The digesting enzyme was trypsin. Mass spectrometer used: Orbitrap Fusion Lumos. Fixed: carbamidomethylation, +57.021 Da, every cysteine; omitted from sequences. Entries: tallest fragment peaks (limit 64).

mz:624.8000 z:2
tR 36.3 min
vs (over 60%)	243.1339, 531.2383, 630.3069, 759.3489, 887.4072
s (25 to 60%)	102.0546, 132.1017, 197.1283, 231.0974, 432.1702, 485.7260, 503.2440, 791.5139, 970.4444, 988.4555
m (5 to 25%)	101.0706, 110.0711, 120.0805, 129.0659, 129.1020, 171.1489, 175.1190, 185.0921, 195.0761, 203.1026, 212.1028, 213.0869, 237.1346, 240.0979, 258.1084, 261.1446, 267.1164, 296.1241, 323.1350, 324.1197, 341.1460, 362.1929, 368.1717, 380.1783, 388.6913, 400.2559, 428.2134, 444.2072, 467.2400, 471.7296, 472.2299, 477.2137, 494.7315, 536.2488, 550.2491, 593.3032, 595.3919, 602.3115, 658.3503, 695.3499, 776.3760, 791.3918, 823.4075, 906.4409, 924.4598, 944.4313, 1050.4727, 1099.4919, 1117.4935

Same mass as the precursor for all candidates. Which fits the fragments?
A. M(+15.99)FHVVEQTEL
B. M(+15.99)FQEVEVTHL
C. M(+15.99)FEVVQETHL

Candidate A.

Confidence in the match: very strong
Ions assigned:
* 101.07 = Imm-Q
* 102.05 = Imm-E
* 110.07 = Imm-H
* 120.08 = Imm-F
* 132.10 = y1
* 203.10 = internal-TE-CO
* 213.09 = internal-TE-H2O
* 231.10 = internal-TE
* 237.13 = internal-HV
* 240.10 = internal-EQ-H2O
* 243.13 = y2-H2O
* 258.11 = internal-EQ
* 261.14 = y2
* 267.12 = a2
* 362.19 = y3
* 368.17 = b3-CH4SO
* 380.18 = b6²⁺
* 432.17 = b3
* 444.21 = b7²⁺
* 467.24 = b4-CH4SO
* 485.73 = b8-H2O²⁺
* 494.73 = b8²⁺
* 503.24 = a4
* 531.24 = b4
* 550.25 = b9-H2O²⁺
* 602.31 = a5
* 630.31 = b5
* 695.35 = b6-CH4SO
* 759.35 = b6
* 823.41 = b7-CH4SO
* 887.41 = b7
* 924.46 = b8-CH4SO
* 970.44 = b8-H2O
* 988.46 = b8
* 1099.49 = b9-H2O
* 1117.49 = b9